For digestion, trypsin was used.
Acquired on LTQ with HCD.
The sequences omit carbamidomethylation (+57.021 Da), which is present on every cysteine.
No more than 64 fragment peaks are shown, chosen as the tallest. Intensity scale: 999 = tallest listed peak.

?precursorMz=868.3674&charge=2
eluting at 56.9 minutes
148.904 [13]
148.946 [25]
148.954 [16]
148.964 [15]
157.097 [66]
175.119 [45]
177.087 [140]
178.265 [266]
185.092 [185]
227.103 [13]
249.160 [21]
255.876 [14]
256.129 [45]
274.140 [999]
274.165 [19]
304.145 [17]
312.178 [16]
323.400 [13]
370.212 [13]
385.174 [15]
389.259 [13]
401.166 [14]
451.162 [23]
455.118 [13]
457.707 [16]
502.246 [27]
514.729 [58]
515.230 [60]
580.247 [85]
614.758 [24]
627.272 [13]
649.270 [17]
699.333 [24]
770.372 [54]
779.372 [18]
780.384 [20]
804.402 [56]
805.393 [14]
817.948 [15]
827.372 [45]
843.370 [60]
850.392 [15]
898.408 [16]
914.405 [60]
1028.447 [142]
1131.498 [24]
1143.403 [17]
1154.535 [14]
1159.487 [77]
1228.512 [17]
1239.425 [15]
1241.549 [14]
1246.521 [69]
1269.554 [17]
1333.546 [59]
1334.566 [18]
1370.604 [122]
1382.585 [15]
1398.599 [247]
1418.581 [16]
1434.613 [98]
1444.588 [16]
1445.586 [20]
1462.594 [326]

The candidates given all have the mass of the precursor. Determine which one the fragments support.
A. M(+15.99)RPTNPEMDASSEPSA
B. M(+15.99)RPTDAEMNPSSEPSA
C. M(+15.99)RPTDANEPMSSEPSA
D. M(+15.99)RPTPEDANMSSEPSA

D
For the b and y ions, the match counts are 9 for A, 9 for B, 11 for C and 14 for D.

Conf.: 99%
Identified fragments: 177.087 is y2, 274.140 is y3, 304.145 is b2, 502.246 is b4, 843.370 is b7, 914.405 is b8, 457.707 is b8(2+), 1028.447 is b9, 514.729 is b9(2+), 1159.487 is b10, 580.247 is b10(2+), 1246.521 is b11, 1333.546 is b12, 1462.594 is b13, 256.129 is y3-H2O, 385.174 is y4-H2O, 779.372 is b7-CH4SO, 1228.512 is b11-H2O, 614.758 is b11-H2O(2+), 1269.554 is b12-CH4SO, 1398.599 is b13-CH4SO, 1444.588 is b13-H2O, 1445.586 is b13-NH3, 1131.498 is a10, 157.097 is int. PS-CO, 185.092 is int. PS, 227.103 is int. PE, 401.166 is int. SSEP, 515.230 is b9(2+) M+1